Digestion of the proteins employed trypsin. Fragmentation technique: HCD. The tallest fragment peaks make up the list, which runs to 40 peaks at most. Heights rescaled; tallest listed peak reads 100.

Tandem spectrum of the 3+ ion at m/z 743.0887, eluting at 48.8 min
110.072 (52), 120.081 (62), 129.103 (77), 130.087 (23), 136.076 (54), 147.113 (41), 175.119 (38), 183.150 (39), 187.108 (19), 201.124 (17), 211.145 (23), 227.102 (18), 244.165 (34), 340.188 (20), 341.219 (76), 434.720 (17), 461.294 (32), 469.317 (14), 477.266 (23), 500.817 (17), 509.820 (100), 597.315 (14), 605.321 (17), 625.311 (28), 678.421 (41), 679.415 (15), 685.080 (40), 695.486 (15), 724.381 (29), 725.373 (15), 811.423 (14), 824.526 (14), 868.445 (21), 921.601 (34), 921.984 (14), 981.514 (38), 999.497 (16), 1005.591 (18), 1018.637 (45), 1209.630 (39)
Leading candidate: PIYNHVSGLLDPPELIKPPK
How sure: 99%
Close rivals: none found
Modifications: none
Monoisotopic mass: 2226.2412 Da
Error: +1.4 ppm
Explained intensity: 74%
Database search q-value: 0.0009
Order taken from the database: P1-I2, Y3-H5, S7-G8, L10-D11
Fragment ions:
110.072 (52) imm H, 120.081 (62) unassigned, 129.103 (77) y1-18, 130.087 (23) y1-17, 136.076 (54) imm Y, 147.113 (41) y1, 175.119 (38) unassigned, 183.150 (39) a2, 187.108 (19) internal VS, 201.124 (17) unassigned, 211.145 (23) b2, 227.102 (18) internal PE, 244.165 (34) y2, 340.188 (20) internal PEL, 341.219 (76) y3, 434.720 (17) b8(2+), 461.294 (32) y8(2+), 469.317 (14) y4, 477.266 (23) unassigned, 500.817 (17) y9-18(2+), 509.820 (100) y9(2+), 597.315 (14) a5, 605.321 (17) b11(2+), 625.311 (28) b5, 678.421 (41) internal PPELIK, 679.415 (15) unassigned, 685.080 (40) unassigned, 695.486 (15) y6, 724.381 (29) b6, 725.373 (15) unassigned, 811.423 (14) unassigned, 824.526 (14) y7, 868.445 (21) unassigned, 921.601 (34) unassigned, 921.984 (14) unassigned, 981.514 (38) b9, 999.497 (16) unassigned, 1005.591 (18) unassigned, 1018.637 (45) y9, 1209.630 (39) b11